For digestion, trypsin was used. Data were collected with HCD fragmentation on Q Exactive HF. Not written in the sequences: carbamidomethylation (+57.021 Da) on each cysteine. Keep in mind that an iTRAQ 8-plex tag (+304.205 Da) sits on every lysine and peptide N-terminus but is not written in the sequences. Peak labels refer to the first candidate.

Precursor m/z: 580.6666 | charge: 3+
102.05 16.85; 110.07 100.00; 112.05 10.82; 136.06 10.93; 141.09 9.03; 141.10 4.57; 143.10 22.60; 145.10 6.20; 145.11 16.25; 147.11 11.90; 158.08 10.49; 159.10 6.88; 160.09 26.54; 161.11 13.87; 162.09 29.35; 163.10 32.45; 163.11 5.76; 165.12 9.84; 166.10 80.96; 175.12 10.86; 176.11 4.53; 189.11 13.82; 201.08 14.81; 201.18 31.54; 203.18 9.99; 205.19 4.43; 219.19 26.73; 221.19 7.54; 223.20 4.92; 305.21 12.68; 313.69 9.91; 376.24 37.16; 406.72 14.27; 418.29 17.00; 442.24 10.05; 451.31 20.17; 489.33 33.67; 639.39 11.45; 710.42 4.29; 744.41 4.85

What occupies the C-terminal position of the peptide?
Residue: lysine (K).

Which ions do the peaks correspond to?
  451.31 y1
  639.39 y3
  710.42 y4
  376.24 b1
  489.33 b2
  313.69 b3^2
  406.72 b5^2
  442.24 b6^2
  102.05 imm. E
  110.07 imm. H
  305.21 tag ion

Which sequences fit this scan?
1. ALHEGAFASTK	99%